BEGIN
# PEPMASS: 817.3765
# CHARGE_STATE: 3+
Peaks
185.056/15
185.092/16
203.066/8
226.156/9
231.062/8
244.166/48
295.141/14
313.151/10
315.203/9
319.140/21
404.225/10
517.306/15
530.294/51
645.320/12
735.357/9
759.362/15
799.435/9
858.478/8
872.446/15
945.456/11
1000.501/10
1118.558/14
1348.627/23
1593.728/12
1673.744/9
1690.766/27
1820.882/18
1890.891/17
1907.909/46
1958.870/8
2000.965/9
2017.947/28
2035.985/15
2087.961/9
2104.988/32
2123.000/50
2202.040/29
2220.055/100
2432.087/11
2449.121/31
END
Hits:
1) DDPSQSANVLGEAQKLNDSQAPK with a potassium ion in place of a proton (+37.956 Da); the site is not settled - probable, 90%
Source protein: Immunoglobulin G-binding protein A (spa, P38507); Observed mass: 2449.108 Da
Peak annotations: 185.092 (internal PS), 203.066 (a2), 226.156 (y2-H2O), 231.062 (b2), 244.166 (y2), 295.141 (internal PSQ-H2O), 313.151 (internal PSQ), 315.203 (y3), 530.294 (y5), 645.320 (y6), 759.362 (y7), 872.446 (y8), 945.456 (y18-H2O(2+)), 1348.627 (y12-H2O), 1673.744 (b16-H2O), 1820.882 (y17), 1890.891 (y18-NH3), 1907.909 (y18), 2017.947 (y19-H2O), 2035.985 (y19), 2104.988 (y20-H2O), 2123.000 (y20), 2202.040 (y21-H2O), 2220.055 (y21)

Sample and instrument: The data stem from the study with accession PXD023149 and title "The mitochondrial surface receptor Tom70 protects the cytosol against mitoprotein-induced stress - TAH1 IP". The sample was prepared from Saccharomyces cerevisiae. Sample details: material: cell lysate; extract: GFP-Trap immunoprecipitate. The proteins underwent trypsin digestion. Measurements were performed with Q Exactive HF as the instrument. Processing: isotope clusters collapsed and converted to charge 1; other peaks left as measured.